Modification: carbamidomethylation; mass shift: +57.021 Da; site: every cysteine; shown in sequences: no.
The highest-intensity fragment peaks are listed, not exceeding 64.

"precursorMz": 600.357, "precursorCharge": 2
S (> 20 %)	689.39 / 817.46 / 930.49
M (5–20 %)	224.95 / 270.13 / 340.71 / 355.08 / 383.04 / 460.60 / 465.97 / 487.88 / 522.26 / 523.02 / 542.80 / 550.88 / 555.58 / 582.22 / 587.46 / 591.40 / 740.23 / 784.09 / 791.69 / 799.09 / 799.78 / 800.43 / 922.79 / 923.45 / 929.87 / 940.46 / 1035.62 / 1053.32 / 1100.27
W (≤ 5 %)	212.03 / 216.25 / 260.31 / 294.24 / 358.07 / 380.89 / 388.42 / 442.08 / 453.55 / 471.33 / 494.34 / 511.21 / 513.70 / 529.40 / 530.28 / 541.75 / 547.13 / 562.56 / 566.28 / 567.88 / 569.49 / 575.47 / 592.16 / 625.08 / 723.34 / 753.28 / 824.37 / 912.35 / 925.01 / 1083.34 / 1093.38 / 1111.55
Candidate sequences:
1) VGLLQNDSILK - 0.99
Modifications: none | Elemental formula: C53H94N14O17 | Explained intensity: 61% | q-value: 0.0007 | Order not fixed by the main ion series: N6-D7, S8-I9
Ion assignments: y2 (260.31); b3 (270.13); a4 or y3-H2O (355.08); b4 (383.04); b5-NH3 (494.34); b5 (511.21); y9^2 (522.26); y10^2 (550.88); prec-H2O^2 (591.40); y6 (689.39); b7-NH3 (723.34); b7 (740.23); y7-NH3 (800.43); y7 (817.46); b9-NH3 (923.45); y8 (930.49); b9 (940.46); b10-H2O (1035.62); b10 (1053.32)

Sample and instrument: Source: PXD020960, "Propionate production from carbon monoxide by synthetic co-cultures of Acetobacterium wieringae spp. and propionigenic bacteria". Species in the dataset: Acetobacterium wieringae and Anaerotignum neopropionicum DSM 3847. Sample conditions: strain: Acetobacterium wieringae strain JM + Anaerotignum neopropionicum DSM 3847; material: cell pellet; treatment: carbon monoxide with 20 mM acetate; medium: basal medium with 1 mM formate, 0.1 g/L yeast extract, 20 mM acetate, CO/N2/CO2 (50:30:20) headspace; time: day 15; extract: SDS lysate, in-gel trypsin digest; fraction: gel slice 2. Enzymatic digestion was performed using trypsin. Acquired on LTQ Orbitrap with CID. Fragment tolerance: 0.5 m/z.